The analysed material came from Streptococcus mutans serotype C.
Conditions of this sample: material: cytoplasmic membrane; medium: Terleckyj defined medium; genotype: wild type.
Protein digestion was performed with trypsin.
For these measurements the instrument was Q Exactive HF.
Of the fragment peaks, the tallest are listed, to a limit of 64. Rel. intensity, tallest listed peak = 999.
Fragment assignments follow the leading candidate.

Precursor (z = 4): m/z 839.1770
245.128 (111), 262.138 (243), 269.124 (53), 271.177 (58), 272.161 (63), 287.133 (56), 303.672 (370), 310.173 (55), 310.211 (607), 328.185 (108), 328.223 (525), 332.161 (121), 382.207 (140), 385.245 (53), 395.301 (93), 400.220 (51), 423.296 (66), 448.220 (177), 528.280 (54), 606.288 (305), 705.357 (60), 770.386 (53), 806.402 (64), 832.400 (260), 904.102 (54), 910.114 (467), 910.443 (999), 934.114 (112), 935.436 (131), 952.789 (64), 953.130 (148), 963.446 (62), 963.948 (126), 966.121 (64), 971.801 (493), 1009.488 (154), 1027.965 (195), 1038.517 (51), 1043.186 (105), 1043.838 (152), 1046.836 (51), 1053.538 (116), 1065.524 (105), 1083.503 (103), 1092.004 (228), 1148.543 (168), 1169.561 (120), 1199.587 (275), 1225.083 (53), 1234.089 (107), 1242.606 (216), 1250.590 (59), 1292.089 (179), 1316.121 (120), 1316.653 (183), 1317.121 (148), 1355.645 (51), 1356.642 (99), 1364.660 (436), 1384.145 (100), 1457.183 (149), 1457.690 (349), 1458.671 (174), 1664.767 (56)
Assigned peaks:
y23^3 M+1 910.443
b3-H2O 310.211
b3 328.223
y26^3 971.801
y23^3 910.114
y23^2 1364.660
y26^2 M+1 1457.690
y5 606.288
y14^2 832.400
y2 262.138
y18^2 1092.004
y21^2 1242.606
y17^2 1027.965
y11-NH3 1316.653
y3 448.220
y19^2 1148.543
y27^3 1009.488
y26^2 1457.183
y25^3 M+1 953.130
y8 935.436
y16^2 M+1 963.948
internal PFS 332.161
y22^2 1316.121
internal PF 245.128
y21-NH3^2 1234.089
y28^3 1043.186
y18-NH3^2 1083.503
b4-H2O 423.296
y7 806.402
y25^3 952.789
internal TIG 272.161
y16^2 963.446
y6 705.357
internal RLEE 528.280
internal ITIG 385.245
y23-H2O^2 1355.645
Possible identities:
1. LITIGGAPFSTLKEFDENSRLEETVGTWDK - 0.99
Modifications: none; Monoisotopic mass: 3352.6827 Da; Precursor error: -1.1 ppm; Intensity explained: 72%; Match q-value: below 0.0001; Order taken from the database: G6-A7, S10-T11, F15-D16, E17-E22, G26-T27, D29-K30